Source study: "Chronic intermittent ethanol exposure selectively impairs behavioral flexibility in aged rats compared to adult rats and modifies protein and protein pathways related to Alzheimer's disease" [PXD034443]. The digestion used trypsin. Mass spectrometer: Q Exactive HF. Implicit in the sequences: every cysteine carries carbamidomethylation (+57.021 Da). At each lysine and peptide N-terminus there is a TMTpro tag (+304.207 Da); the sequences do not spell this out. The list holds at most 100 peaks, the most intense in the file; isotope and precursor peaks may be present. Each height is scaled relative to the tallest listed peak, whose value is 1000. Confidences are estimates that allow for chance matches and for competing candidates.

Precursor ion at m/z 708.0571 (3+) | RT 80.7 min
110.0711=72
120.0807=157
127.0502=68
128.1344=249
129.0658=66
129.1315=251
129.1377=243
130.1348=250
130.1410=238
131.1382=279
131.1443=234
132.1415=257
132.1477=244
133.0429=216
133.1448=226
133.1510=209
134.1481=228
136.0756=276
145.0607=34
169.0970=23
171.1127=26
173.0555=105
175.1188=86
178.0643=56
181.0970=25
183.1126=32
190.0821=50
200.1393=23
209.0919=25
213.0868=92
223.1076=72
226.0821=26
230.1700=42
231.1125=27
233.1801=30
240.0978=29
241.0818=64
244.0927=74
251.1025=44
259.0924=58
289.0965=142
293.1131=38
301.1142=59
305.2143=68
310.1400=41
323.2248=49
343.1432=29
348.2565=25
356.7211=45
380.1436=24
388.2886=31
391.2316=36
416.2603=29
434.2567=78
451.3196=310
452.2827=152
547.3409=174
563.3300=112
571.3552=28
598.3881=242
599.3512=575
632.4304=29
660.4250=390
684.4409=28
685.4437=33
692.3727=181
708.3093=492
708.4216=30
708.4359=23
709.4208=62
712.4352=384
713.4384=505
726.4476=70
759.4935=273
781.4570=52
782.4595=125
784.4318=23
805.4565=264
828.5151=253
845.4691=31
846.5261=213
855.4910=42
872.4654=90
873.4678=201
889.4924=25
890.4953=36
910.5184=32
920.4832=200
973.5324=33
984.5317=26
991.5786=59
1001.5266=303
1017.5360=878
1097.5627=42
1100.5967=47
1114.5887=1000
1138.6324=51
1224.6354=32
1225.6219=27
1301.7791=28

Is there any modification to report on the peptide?
Nope.

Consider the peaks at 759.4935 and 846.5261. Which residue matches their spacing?
The observed gap, 87.0326, agrees with the residue mass of serine (S), 87.0320.

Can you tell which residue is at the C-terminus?
K, lysine.

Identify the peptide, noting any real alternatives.
ELLVSYEEEQFK
Assignment confidence: secure, 99%

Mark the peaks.
  120.0807 imm(F)
  128.1344 reporter ion
  129.1315 reporter ion
  129.1377 reporter ion
  130.1348 reporter ion
  130.1410 reporter ion
  131.1382 reporter ion
  131.1443 reporter ion
  132.1415 reporter ion
  132.1477 reporter ion
  133.1448 reporter ion
  133.1510 reporter ion
  134.1481 reporter ion
  136.0756 imm(Y)
  305.2143 intact tag
  380.1436 SYE internal
  434.2567 b1
  451.3196 y1
  547.3409 b2
  598.3881 y2
  632.4304 a3
  660.4250 b3
  708.4359 y3-H2O
  726.4476 y3
  759.4935 b4
  828.5151 b5-H2O
  846.5261 b5
  855.4910 y4
  984.5317 y5
  991.5786 b6-H2O
  1138.6324 b7

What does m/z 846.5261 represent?
What appears at m/z 846.5261 is b5, namely the first 5 residues (ELLVS), charge 1+.

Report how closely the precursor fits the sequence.
Theoretical m/z 708.0570; mass error +0.2 ppm.